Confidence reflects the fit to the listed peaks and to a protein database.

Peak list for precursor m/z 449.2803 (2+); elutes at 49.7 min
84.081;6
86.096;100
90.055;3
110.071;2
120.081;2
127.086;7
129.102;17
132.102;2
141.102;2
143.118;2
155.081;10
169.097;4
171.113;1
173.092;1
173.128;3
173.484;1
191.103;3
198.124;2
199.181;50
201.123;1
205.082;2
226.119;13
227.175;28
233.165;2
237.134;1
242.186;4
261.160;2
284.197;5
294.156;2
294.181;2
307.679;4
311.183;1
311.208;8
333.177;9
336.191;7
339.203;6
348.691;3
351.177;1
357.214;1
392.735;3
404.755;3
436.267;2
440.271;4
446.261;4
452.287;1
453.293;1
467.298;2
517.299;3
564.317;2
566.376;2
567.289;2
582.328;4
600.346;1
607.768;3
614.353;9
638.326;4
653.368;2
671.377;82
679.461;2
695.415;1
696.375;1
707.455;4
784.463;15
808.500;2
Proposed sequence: ILGPRGLTA
Probability: 85%
Not ruled out: LLGPGTRLA [10%]
More than one sequence is compatible with the scan.
Modifications: none
Molecular formula: C40H72N12O11
Matched intensity: 73%
Cleavages seen: 5 of 8
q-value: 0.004
From protein: KH domain-containing RNA-binding protein QKI (QKI, Q96PU8)
Organism: Homo sapiens
Matched peaks for the leading candidate:
86.10	imm L/I
90.06	y1
127.09	GP-CO internal
143.12	LG-CO internal
155.08	GP internal
171.11	LG internal
173.09	y2-H2O
191.10	y2
199.18	a2
227.18	b2
284.20	b3
307.68	y6²⁺
311.18	GPR internal
336.19	y7²⁺
392.74	y8²⁺
404.76	b8²⁺
440.27	prec-H2O²⁺
614.35	y6
653.37	y7-H2O
671.38	y7
679.46	a7
707.46	b7
784.46	y8
808.50	b8

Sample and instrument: The sample was taken from Homo sapiens. Sample details: run type: fraction series; strain: SK-N-MC expressing HLA-A*02:01; material: cells; health: Ewing sarcoma; treatment: interferon gamma; dose: 100 IU/mL; time: 24 h; extract: HLA class I peptides (bb7.2 immunoprecipitation); fraction: 7. No digest: the peptides were measured without adding a protease. The fragmentation method was HCD, and the measurements were made on Orbitrap Fusion.